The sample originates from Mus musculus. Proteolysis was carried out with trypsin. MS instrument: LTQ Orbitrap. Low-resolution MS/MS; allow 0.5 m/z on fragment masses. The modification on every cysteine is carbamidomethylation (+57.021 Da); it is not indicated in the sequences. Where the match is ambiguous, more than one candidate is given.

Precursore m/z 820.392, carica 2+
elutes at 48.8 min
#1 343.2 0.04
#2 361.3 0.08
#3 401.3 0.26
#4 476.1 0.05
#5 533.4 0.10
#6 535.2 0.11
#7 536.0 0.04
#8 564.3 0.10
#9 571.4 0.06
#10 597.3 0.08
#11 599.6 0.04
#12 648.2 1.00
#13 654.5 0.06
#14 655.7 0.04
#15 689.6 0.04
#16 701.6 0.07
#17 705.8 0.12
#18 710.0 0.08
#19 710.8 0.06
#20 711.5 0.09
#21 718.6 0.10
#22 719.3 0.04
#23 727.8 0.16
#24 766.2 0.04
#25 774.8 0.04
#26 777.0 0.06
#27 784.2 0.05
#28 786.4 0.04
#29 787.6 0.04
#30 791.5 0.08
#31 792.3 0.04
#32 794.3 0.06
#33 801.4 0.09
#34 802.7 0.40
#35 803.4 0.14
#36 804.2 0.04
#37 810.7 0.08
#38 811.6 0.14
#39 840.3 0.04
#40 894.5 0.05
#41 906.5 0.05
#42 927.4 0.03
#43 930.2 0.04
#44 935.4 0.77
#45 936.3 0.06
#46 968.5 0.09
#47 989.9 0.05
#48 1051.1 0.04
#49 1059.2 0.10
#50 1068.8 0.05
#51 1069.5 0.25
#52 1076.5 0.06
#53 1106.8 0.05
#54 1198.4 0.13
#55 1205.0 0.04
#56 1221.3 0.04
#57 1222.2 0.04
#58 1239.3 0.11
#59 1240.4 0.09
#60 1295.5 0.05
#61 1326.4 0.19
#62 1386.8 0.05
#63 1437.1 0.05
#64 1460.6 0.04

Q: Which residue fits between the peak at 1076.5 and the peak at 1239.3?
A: The step is 162.8; tyrosine (Y) has residue mass 163.1 and matches it.

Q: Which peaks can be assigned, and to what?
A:
y3 401.3
y4 564.3
y5 711.5
y7 968.5
y8 1069.5
y8^2+ 535.2
y9 1198.4
y10 1326.4
y11^2+ 727.8
b5 571.4
b7 801.4
b9 1076.5
b10 1239.3
b7-17 784.2
precursor-18^2+ 811.6
b10 isotope 1240.4

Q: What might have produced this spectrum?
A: ANQQETEQFYFTK[Label:13C(6)]
Estimated probability: 99%

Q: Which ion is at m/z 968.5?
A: m/z 968.5 is due to y7, that is, the last 7 residues (EQFYFTK), charge 1+.

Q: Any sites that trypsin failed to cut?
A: It has none.

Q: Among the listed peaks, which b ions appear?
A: b5, b7, b9 and b10.